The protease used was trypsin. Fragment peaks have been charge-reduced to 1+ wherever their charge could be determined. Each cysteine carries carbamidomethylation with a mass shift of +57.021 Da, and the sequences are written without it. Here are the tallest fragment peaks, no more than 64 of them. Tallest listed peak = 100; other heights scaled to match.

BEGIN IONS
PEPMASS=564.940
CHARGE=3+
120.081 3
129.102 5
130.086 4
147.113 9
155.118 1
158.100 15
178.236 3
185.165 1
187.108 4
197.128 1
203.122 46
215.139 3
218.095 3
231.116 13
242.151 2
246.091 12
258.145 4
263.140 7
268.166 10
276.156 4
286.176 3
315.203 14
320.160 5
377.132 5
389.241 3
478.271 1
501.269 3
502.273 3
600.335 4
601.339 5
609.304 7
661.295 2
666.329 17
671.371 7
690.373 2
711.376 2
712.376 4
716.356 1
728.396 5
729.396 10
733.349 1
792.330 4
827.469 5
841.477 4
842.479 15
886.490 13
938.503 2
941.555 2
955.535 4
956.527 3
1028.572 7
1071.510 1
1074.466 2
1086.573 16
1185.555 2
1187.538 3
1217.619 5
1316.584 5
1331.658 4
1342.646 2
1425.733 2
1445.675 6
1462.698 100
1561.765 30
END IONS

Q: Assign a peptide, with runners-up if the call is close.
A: MVMNMMQRPGQLEK
Assignment confidence: confident, 99%
Competing matches: none found

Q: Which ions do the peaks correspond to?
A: 1462.698 y12 | 203.122 a2 | 1561.765 y13 | 666.329 y11 2+ | 1086.573 y9 | 231.116 b2 | 246.091 internal-MN | 147.113 y1 | 609.304 y10 2+ | 671.371 y6 | 1445.675 y12-NH3 | 1217.619 y10 | 129.102 y1-H2O | 827.469 y7 | 377.132 internal-MNM | 276.156 y2 | 130.086 y1-NH3 | 955.535 y8 | 258.145 y2-H2O | 1331.658 y11 | 389.241 y3 | 218.095 internal-MN-CO | 242.151 internal-QL | 938.503 y8-NH3 | 478.271 y8 2+

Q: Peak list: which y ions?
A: y1, y2, y3, y6, y7, y8, y9, y10, y11, y12 and y13.

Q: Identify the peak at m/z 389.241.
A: mz=389.241; ion=y3; description=the last 3 residues (LEK), charge 1+

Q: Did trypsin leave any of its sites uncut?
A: No, none.

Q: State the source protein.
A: Exocyst complex component 3 (LOC118281579, A0A9R0DK72, Spodoptera frugiperda), residues 18 to 31; the same sequence is also encoded elsewhere (other genes: 3).